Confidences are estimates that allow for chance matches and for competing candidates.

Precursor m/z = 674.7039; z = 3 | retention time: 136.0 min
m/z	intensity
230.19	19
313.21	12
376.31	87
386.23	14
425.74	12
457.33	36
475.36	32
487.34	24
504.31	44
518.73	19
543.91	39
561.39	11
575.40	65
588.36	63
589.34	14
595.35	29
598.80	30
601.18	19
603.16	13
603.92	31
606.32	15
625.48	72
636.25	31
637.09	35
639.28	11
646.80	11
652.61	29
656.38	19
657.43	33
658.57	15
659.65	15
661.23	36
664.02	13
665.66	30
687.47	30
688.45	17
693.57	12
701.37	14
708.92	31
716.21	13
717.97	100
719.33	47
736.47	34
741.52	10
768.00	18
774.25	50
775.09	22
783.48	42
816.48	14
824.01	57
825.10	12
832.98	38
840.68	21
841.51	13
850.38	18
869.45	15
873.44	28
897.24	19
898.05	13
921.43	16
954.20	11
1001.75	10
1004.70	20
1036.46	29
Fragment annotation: none made
First choice: no reliable match
Observed mass: 2021.090 Da

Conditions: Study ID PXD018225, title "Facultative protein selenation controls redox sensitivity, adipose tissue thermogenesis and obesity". The sample is from Mus musculus. The enzyme used for digestion was trypsin. The instrument in this experiment was LTQ Orbitrap Velos; ions were fragmented by CID. MS2 resolution: low (0.5 m/z tolerance).